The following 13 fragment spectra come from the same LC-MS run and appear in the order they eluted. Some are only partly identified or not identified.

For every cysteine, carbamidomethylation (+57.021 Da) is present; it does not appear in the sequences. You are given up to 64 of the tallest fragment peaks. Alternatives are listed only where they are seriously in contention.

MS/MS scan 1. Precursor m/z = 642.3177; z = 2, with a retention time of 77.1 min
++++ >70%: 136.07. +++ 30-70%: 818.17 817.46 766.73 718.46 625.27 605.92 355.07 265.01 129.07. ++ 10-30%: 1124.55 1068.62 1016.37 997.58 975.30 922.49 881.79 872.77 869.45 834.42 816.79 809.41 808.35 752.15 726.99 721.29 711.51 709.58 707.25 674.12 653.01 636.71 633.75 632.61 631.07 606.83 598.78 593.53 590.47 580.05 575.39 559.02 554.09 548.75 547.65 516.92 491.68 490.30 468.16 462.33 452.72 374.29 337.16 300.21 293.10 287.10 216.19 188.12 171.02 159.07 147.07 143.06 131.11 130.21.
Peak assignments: y(1) +K at 147.07, y(4) +N[+0.9840]SL at 462.33, y(6) +QM at 721.29, y(7) +L at 834.42, y(8) +Y at 997.58, y(9) +A at 1068.62, b(2) +NT at 216.19, b(3) +A at 287.10, y(1)-H2O at 129.07, y(5)-H2O at 575.39, y(7)-NH3 at 817.46, a(2) at 188.12, imm Y at 136.07
Candidates, best first:
1. NTAYLQMN[+0.9840]SLK: 85%

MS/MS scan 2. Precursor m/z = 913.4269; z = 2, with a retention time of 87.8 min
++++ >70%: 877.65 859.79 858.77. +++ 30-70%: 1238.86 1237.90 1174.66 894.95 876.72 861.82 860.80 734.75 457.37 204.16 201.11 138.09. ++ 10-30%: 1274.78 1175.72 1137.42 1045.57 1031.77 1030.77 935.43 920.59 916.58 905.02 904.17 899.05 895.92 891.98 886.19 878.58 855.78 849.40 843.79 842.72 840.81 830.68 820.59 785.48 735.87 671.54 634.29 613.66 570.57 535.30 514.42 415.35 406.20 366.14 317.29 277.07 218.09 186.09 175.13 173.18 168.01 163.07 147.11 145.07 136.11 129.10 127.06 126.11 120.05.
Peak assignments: y(1) +K at 147.11, y(2) +A at 218.09, y(3) +V at 317.29, y(9) at 916.58, y(10) +E at 1045.57, y(11) +E at 1174.66, b(2) +EF at 277.07, y(1)-H2O at 129.10, b(3)-H2O at 406.20, b(4)-H2O at 535.30, b(5)-H2O at 634.29, imm F at 120.05, y(11) iso1 at 1175.72
Candidates, best first:
1. EFM[+15.9949]EVEEGTNVN[+0.9840]IVAK: 50%
2. EFM[+15.9949]EVEEGTN[+0.9840]VNIVAK: 45%
Positional isomers that this scan does not fully resolve.

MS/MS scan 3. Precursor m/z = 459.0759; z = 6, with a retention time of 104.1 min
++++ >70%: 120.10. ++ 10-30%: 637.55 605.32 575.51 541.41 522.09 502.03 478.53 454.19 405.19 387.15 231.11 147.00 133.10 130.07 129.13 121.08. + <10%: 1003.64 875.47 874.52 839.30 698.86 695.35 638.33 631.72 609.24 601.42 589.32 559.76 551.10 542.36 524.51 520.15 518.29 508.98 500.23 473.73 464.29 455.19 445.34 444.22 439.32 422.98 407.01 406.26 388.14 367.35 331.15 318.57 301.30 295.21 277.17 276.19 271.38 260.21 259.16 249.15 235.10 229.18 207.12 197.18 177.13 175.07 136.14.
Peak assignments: y(1) +K at 147.00, y(4) +GFL at 464.29, y(5) +H at 601.42, y(8) +DSA at 874.52, y(9)++ +K at 502.03, y(10)++ +F at 575.51, y(16)+++ at 605.32, y(17)+++ +P at 637.55, b(3) +EFQ at 405.19, b(4) +L at 518.29, b(7) +FSS at 839.30, y(1)-H2O at 129.13, b(2)-H2O at 259.16, b(3)-H2O at 387.15, b(4)-H2O at 500.23, a(2) at 249.15, imm F at 120.10, b(3) iso1 at 406.26, y(8) iso1 at 875.47
Candidates, best first:
1. EFQLFSSPHGKDLLFKDSAHGFLK with an M+1 precursor: 99%

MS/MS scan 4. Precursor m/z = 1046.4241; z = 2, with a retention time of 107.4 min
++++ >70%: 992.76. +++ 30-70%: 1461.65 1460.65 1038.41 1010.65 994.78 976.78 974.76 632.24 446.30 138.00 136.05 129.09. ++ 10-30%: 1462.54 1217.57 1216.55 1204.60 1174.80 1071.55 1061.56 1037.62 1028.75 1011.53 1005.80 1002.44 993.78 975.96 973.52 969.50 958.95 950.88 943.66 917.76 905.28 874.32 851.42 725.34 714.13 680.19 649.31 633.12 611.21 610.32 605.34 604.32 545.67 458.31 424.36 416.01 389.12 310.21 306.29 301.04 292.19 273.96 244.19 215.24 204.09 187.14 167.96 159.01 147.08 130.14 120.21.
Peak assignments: y(1) +K at 147.08, y(2) +Y at 310.21, y(3) +N at 424.36, y(4) +W at 610.32, y(5) +D at 725.34, y(7) +DE at 969.50, y(9) +CS at 1216.55, y(11) +PF at 1460.65, b(2) +KD at 244.19, b(4) +SD at 446.30, b(5) +W at 632.24, y(1)-H2O at 129.09, y(2)-H2O at 292.19, a(5) at 604.32, b(15)++ or y(15)-H2O++ at 973.52, p-H2O++ at 1037.62, imm F at 120.21, imm Y at 136.05, imm W at 159.01, b(5) iso1 at 633.12, y(11) iso1 at 1461.65
Candidates, best first:
1. KDSDWPFCSDEDWNYK: 99%

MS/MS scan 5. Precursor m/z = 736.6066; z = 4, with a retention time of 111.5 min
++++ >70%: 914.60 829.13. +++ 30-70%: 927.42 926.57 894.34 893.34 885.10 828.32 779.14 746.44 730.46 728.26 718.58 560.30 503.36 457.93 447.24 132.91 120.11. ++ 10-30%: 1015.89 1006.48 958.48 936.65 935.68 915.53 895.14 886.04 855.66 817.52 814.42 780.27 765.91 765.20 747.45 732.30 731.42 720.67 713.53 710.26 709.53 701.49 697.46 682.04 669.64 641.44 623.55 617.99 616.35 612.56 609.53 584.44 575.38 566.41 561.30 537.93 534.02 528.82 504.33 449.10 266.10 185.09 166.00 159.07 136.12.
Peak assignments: y(5) at 503.36, y(6) +L at 616.35, y(7) +N at 730.46, y(8) +S at 817.52, y(9) +P at 914.60, y(9)++ at 457.93, y(10)++ +C at 537.93, b(3) +AGH at 266.10, b(8) at 958.48, b(10)++ +QH at 612.56, b(12)++ +LG at 697.46, b(13)++ +Y at 779.14, b(14)++ +V at 828.32, b(15)++ +L at 885.10, b(16)++ +T at 935.68, b(17)++ +C at 1015.89, y(7)-NH3 at 713.53, b(16)-H2O++ at 926.57, imm F at 120.11, imm Y at 136.12, imm W at 159.07, y(5) iso1 at 504.33, y(9) iso1 at 915.53
Candidates, best first:
1. AGHPFM[+15.9949]WN[+0.9840]QHLGYVLTCPSNLGTGLR: 80%
2. AGHPFM[+15.9949]WNQ[+0.9840]HLGYVLTCPSNLGTGLR: 10%
Positional isomers that this scan does not fully resolve.

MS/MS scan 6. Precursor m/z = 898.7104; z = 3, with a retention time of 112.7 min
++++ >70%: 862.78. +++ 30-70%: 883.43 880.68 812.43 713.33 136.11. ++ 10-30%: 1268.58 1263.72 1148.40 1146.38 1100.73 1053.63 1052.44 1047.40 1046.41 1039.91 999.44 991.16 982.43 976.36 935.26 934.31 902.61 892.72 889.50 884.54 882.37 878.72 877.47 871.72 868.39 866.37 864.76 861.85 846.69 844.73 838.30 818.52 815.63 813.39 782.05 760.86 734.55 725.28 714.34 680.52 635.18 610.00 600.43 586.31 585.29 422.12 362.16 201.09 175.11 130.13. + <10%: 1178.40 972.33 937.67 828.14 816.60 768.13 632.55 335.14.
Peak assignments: y(1) +R at 175.11, y(2) +C at 335.14, y(3) +S at 422.12, y(4) +Y at 585.29, y(5) +Q at 713.33, y(6) +V at 812.43, y(7) +A at 883.43, y(8) +Y at 1046.41, y(18)++ at 1146.38, b(6) at 725.28, b(7) +I at 838.30, b(9) +VD at 1052.44, b(11) +TD at 1268.58, b(17)++ at 991.16, y(7)-NH3 at 866.37, p-H2O+++ at 892.72, imm Y at 136.11, y(4) iso1 at 586.31, y(5) iso1 at 714.34, y(6) iso1 at 813.39, y(7) iso1 at 884.54, y(8) iso1 at 1047.40
Candidates, best first:
1. GNDDHWIVDTDYDTYAVQYSCR with an M+1 precursor: 85%

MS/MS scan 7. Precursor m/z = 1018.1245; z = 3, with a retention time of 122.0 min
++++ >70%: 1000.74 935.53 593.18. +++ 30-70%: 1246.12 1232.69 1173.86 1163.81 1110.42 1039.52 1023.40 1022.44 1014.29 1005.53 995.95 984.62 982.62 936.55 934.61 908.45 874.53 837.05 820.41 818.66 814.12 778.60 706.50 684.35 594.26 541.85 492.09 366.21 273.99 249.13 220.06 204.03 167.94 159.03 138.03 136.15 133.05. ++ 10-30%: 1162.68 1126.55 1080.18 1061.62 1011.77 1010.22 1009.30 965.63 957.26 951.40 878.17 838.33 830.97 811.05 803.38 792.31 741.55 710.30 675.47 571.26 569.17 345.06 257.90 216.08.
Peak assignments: y(1) +N at 133.05, y(2) +S at 220.06, y(5) +GSQ at 492.09, y(10) at 1022.44, b(9) at 908.45, b(10) +M at 1039.52, b(11) +A at 1110.42, b(13)++ +QE at 684.35, b(17)++ at 878.17, b(18)++ +L at 934.61, y(6) or b(6) at 593.18, imm Y at 136.15, imm W at 159.03, y(10) iso1 at 1023.40
Candidates, best first:
1. GVAHNNLMAMAQETGDNLYWGSVTGSQSN: 99%

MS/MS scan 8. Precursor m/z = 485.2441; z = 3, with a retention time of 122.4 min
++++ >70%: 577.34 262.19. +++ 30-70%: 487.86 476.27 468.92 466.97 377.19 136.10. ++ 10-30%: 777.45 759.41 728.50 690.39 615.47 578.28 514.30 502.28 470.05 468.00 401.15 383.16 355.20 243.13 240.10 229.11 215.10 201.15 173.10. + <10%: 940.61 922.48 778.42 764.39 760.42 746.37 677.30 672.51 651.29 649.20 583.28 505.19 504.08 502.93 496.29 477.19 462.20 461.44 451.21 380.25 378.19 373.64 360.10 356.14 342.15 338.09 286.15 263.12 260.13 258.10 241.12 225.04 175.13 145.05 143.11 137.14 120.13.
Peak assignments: y(1) +R at 175.13, y(2) +S at 262.19, y(3) +D at 377.19, y(4) +V at 476.27, y(5) +T at 577.34, y(6) +L at 690.39, y(7) +S at 777.45, y(8) +Y at 940.61, b(2) +N[+0.9840]G at 173.10, b(3) +I at 286.15, b(4) +D at 401.15, b(4)++ at 201.15, b(5) +I at 514.30, b(6) +Y at 677.30, b(7) +S at 764.39, y(7)-H2O at 759.41, y(7)-H2O++ at 380.25, y(8)-H2O at 922.48, b(5)-H2O at 496.29, b(7)-H2O at 746.37, a(2) at 145.05, b(4)-H2O or b(7)++ at 383.16, imm Y at 136.10, y(3) iso1 at 378.19, y(4) iso1 at 477.19, y(5) iso1 at 578.28, y(7) iso1 at 778.42
Candidates, best first:
1. N[+0.9840]GIDIYSLTVDSR: 98%

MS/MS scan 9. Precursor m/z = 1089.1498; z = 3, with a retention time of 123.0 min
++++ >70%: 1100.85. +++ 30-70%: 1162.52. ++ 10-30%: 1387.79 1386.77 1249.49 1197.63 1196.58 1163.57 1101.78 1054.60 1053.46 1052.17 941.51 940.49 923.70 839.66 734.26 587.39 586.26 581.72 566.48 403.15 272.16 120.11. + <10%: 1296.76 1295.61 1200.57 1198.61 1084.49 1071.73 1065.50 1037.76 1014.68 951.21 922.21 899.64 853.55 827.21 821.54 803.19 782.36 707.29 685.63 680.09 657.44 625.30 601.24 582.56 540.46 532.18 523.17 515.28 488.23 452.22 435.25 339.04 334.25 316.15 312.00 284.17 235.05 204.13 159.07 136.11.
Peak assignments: y(6) at 707.29, y(10) at 1065.50, y(11) +P at 1162.52, y(11)++ at 581.72, y(12) +S at 1249.49, y(12)++ at 625.30, b(19)++ at 1100.85, b(6)-NH3 at 657.44, b(9)-NH3 at 1084.49, a(2) at 235.05, imm Y at 136.11, y(11) iso1 at 1163.57
Candidates, best first:
1. VYPGEQYTYMLLATEEQSPGEGDGN[+0.9840]CVTR: 50%

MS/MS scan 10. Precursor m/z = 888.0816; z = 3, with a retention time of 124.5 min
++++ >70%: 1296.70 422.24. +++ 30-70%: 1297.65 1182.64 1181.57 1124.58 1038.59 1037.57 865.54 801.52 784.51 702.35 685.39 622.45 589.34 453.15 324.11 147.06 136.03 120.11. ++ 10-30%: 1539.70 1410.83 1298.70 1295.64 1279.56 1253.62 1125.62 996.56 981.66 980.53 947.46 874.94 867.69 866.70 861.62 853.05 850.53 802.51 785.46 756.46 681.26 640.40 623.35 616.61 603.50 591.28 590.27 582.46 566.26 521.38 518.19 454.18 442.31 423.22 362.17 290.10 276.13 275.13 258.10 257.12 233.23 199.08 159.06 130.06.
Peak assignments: y(1) +K at 147.06, y(2) +Q at 275.13, y(3) +F at 422.24, y(4) +V at 521.38, y(5) +T at 622.45, y(7) +GW at 865.54, y(8) +N[+0.9840] at 980.53, y(9) +G at 1037.57, y(11) +GS at 1181.57, b(4) at 442.31, b(5) +F at 589.34, b(6) +L at 702.35, b(7) +V at 801.52, b(10) +YCE at 1253.62, y(1)-NH3 at 130.06, y(11)-H2O++ at 582.46, b(6)-NH3 at 685.39, b(7)-NH3 at 784.51, b(8)-NH3 at 947.46, y(10) or b(9) at 1124.58, imm F at 120.11, imm Y at 136.03, imm W at 159.06, y(3) iso1 at 423.22, b(5) iso1 at 590.27, y(5) iso1 at 623.35, b(7)-NH3 iso1 at 785.46, b(7) iso1 at 802.51, y(7) iso1 at 866.70, y(9) iso1 at 1038.59
Candidates, best first:
1. ANQQFLVYCEIDGSGN[+0.9840]GWTVFQK: 99%

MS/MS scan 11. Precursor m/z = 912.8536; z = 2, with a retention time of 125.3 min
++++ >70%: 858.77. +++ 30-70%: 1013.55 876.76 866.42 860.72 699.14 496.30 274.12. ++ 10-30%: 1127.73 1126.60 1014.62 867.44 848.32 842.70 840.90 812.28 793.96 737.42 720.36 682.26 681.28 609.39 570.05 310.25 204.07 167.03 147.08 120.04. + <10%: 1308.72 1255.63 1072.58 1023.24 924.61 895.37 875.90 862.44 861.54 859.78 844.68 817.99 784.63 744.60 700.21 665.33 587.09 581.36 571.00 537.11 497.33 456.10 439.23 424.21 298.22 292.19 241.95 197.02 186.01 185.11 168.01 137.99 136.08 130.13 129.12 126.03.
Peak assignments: y(1) +K at 147.08, y(2) +G at 204.07, y(4) +YE at 496.30, y(7) +SYN at 860.72, y(11)++ at 699.14, b(2) +HC at 298.22, y(1)-H2O at 129.12, y(1)-NH3 at 130.13, imm Y at 136.08, y(4) iso1 at 497.33, y(7) iso1 at 861.54
Candidates, best first:
1. HCEDYVCSYNYEGK with an M+1 precursor: 45%

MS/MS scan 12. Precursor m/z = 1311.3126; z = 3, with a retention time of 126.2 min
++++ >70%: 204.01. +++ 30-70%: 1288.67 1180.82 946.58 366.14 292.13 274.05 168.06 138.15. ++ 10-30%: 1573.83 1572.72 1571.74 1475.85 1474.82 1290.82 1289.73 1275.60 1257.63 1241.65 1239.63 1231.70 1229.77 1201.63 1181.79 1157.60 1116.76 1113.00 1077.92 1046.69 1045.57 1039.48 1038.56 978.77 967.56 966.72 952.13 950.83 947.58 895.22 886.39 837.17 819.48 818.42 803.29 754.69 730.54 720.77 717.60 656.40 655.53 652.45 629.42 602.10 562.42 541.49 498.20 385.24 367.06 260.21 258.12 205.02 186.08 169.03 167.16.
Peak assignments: y(2) +IK at 260.21, y(5) +PAI at 541.49, y(6) +N at 655.53, y(7) +Y at 818.42, y(8) +Q at 946.58, y(9) +V at 1045.57, y(10) +A at 1116.76, y(11) +D at 1231.70, y(12) +G at 1288.67, y(13) +W at 1474.82, y(21)++ at 1180.82, b(3) +GGA at 186.08, b(7) at 652.45, b(10) +TTL at 967.56, b(11) +A at 1038.56, b(12) +Y at 1201.63, b(15) +QEL at 1571.74, b(19)++ at 978.77, b(3)-H2O at 168.06, y(7) iso1 at 819.48, b(11) iso1 at 1039.48, y(9) iso1 at 1046.69, y(12) iso1 at 1289.73, y(13) iso1 at 1475.85
Candidates, best first:
1. GGASEHITTLAYQELPTADLMQEWGDAVQYNPAIIK with an M+1 precursor: 85%

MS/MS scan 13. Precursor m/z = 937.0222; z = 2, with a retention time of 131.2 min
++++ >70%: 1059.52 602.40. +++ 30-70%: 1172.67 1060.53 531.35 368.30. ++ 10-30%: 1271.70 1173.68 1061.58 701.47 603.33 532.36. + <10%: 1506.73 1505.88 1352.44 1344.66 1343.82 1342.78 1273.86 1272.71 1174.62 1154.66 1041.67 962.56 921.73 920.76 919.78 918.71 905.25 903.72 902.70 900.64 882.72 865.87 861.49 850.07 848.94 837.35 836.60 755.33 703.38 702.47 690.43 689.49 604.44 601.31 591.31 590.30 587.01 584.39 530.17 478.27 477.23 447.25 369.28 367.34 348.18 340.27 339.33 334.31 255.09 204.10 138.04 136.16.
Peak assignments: y(5) at 477.23, y(6) +I at 590.30, y(7) +V at 689.49, y(9) +GD at 861.49, y(10) +T at 962.56, y(11) +P at 1059.52, y(12) +L at 1172.67, y(12)++ at 587.01, y(13) +V at 1271.70, y(14) +A at 1342.78, y(15) +Y at 1505.88, b(2) +[+27.9949]-LL at 255.09, b(3) +I at 368.30, b(4) +Y at 531.35, b(5) +A at 602.40, b(6) +V at 701.47, y(12)-H2O at 1154.66, b(5)-H2O at 584.39, a(3) at 340.27, imm Y at 136.16, b(3) iso1 at 369.28, y(5) iso1 at 478.27, b(4) iso1 at 532.36, y(6) iso1 at 591.31, b(5) iso1 at 603.33, y(7) iso1 at 690.43, b(6) iso1 at 702.47, y(11) iso1 at 1060.53, y(12) iso1 at 1173.68, y(13) iso1 at 1272.71, y(15) iso1 at 1506.73
Candidates, best first:
1. [+27.9949]-LLIYAVLPTGDVIGDSAK: 90%

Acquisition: Organism: Homo sapiens. Sample details: material: neuron-derived exosomes from blood plasma; clinical group: Parkinson disease; extract: L1CAM immunocapture, S-trap tryptic digest. Digest: trypsin. Acquisition: HCD on Orbitrap Fusion. The fragment scans are low resolution (about ±0.5 m/z).